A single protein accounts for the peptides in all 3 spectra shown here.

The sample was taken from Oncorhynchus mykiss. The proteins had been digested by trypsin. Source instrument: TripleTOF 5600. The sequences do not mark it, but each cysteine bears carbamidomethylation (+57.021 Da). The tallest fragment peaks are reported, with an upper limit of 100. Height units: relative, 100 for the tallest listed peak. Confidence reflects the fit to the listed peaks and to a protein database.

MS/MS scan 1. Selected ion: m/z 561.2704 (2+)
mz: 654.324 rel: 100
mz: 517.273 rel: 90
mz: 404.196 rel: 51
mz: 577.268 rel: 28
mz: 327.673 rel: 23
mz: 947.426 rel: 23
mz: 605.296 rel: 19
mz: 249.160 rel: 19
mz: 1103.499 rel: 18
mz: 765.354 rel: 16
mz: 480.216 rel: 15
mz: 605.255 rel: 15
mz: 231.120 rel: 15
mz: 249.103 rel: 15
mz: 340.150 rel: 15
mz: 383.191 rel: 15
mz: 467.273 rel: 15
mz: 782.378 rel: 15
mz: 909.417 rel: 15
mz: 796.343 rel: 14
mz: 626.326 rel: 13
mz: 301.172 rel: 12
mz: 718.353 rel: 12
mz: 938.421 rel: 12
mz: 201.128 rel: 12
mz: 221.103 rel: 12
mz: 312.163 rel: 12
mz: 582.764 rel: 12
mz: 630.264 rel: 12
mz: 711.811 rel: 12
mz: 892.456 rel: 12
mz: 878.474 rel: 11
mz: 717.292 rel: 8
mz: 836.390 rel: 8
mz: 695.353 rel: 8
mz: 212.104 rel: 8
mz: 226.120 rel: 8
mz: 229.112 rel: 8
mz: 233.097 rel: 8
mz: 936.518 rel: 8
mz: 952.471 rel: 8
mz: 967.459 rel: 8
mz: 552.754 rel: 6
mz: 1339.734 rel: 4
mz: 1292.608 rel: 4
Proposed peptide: [Gln->pyro-Glu]-QDLQHLNDR
Conf.: firm, 99%
Lower-ranked matches: none in contention
Matched peaks: 404.20 [y3], 517.27 [y4], 654.32 [y5], 327.67 [y5 2+], 782.38 [y6], 340.15 [b3], 718.35 [b6], 947.43 [b8], 765.35 [y6-NH3], 383.19 [y6-NH3 2+], 552.75 [precursor-NH3 2+]

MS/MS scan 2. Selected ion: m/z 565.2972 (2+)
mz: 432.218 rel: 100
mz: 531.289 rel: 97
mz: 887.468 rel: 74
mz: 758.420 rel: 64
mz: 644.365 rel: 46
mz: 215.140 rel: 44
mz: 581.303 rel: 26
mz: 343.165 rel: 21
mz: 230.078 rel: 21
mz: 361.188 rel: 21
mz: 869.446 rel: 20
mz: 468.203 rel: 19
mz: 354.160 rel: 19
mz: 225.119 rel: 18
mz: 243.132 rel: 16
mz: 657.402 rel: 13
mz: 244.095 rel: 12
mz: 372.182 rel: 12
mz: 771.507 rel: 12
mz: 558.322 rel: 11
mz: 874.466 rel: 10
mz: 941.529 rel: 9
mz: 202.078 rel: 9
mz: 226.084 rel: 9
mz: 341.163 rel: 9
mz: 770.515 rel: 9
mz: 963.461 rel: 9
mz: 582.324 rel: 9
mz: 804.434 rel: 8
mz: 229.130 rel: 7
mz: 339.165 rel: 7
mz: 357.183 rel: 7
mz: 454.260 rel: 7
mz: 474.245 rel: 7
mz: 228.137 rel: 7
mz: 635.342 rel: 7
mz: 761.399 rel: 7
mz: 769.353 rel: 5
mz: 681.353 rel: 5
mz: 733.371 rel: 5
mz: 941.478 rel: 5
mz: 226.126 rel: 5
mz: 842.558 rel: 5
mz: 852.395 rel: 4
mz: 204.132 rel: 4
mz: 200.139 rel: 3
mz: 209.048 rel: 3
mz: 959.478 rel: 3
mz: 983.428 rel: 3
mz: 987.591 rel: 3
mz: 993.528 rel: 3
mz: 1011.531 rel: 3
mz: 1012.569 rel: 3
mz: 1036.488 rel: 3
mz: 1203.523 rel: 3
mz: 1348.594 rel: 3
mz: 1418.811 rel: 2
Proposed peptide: ELENLVAGER
Conf.: firm, 99%
Lower-ranked matches: none in contention
Matched peaks: 361.19 [y3], 432.22 [y4], 531.29 [y5], 644.37 [y6], 758.42 [y7], 887.47 [y8], 243.13 [b2], 372.18 [b3], 869.45 [y8-H2O], 225.12 [b2-H2O], 354.16 [b3-H2O], 468.20 [b4-H2O], 581.30 [b5-H2O], 681.35 [b6-NH3], 215.14 [a2], 200.14 [internal NL-CO], 226.08 [internal EN-H2O], 228.14 [internal NL], 244.10 [internal EN]

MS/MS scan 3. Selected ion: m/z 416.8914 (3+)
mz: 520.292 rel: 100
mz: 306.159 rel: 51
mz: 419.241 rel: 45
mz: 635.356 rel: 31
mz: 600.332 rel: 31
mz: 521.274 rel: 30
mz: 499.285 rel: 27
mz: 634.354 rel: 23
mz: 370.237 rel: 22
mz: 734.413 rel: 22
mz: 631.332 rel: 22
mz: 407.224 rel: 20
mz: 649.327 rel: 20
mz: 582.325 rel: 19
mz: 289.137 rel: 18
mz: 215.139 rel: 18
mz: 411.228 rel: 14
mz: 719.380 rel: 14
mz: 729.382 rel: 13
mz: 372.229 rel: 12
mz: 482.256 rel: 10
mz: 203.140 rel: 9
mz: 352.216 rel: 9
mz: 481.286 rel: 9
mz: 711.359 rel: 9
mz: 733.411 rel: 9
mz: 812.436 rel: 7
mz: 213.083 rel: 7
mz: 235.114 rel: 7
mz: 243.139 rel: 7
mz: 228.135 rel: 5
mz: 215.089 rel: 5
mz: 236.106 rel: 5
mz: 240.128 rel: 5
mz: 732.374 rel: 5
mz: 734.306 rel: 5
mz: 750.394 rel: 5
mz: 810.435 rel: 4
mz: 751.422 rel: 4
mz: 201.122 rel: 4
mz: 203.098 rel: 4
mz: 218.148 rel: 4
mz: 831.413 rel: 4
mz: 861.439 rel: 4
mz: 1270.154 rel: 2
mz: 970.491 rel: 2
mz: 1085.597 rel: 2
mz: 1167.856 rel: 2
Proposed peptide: KQLETETLMR
Conf.: firm, 99%
Lower-ranked matches: none in contention
Matched peaks: 306.16 [y2], 419.24 [y3], 520.29 [y4], 649.33 [y5], 750.39 [y6], 370.24 [b3], 499.29 [b4], 600.33 [b5], 729.38 [b6], 289.14 [y2-NH3], 631.33 [y5-H2O], 732.37 [y6-H2O], 481.29 [b4-H2O], 482.26 [b4-NH3], 582.33 [b5-H2O], 711.36 [b6-H2O], 215.14 [internal TL]

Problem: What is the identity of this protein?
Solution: Lamin B2 (lmnb2, A0A8C7PJQ5).

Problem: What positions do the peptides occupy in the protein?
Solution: QDLQHLNDR (28-36), KQLETETLMR (176-185), ELENLVAGER (317-326).

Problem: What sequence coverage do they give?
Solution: Coverage 5% (29/575 residues).